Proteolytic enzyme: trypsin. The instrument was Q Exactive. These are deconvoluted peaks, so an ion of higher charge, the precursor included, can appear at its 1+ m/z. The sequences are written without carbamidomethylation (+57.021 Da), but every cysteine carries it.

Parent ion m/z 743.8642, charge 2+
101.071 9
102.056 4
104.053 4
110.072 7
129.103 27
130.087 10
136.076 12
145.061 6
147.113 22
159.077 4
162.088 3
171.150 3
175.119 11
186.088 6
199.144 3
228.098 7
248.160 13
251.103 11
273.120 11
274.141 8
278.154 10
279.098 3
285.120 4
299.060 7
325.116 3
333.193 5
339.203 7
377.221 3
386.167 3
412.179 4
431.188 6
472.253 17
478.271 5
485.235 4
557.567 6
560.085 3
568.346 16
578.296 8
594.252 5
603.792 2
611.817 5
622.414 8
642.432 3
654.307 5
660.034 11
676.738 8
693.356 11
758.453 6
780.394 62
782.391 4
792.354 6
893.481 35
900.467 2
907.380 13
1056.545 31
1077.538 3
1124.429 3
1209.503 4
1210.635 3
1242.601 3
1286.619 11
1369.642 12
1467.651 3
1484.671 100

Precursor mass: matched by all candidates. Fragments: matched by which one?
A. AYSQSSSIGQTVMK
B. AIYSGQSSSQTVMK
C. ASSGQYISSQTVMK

C. A count of matched b and y ions gives 4 for A, 6 for B and 11 for C.

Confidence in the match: 99%
Peak assignments:
  147.113 y(1)
  278.154 y(2)
  377.221 y(3)
  478.271 y(4)
  693.356 y(6)
  780.394 y(7)
  893.481 y(8)
  1056.545 y(9)
  159.077 b(2)
  431.188 b(5)
  594.252 b(6)
  129.103 y(1)-H2O
  130.087 y(1)-NH3
  228.098 b(3)-H2O
  285.120 b(4)-H2O
  273.120 internal SGQ
  101.071 Imm-Q
  104.053 Imm-M
  136.076 Imm-Y